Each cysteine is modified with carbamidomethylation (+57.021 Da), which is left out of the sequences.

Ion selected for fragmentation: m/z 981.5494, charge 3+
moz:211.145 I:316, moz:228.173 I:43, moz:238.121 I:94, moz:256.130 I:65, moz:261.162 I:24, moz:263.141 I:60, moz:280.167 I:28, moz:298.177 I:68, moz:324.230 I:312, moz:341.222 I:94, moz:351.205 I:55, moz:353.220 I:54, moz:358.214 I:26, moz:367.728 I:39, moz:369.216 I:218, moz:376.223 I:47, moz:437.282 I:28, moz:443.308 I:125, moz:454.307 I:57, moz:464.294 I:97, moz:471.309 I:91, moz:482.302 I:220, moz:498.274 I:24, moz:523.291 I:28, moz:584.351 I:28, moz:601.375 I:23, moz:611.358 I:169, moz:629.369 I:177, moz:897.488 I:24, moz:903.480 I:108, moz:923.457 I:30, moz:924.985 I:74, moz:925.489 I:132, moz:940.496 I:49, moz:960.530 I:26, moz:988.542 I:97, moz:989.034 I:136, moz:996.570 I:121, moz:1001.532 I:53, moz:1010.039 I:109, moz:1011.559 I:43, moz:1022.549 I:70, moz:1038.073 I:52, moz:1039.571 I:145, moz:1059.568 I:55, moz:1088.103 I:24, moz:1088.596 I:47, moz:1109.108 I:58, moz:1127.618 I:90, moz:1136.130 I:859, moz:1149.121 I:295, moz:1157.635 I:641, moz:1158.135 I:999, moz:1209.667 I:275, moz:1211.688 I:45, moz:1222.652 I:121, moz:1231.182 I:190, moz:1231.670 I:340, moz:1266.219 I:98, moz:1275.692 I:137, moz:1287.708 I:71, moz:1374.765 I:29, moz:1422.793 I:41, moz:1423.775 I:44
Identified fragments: no ion series assigned
Likeliest peptide: no confident match

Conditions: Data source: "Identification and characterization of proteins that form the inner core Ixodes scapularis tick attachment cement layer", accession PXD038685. Species in the dataset: Ixodes scapularis and Oryctolagus cuniculus. Sample conditions: extract: urea protein extract, trypsin digest. Proteolysis was carried out with trypsin. Instrument = Q Exactive HF.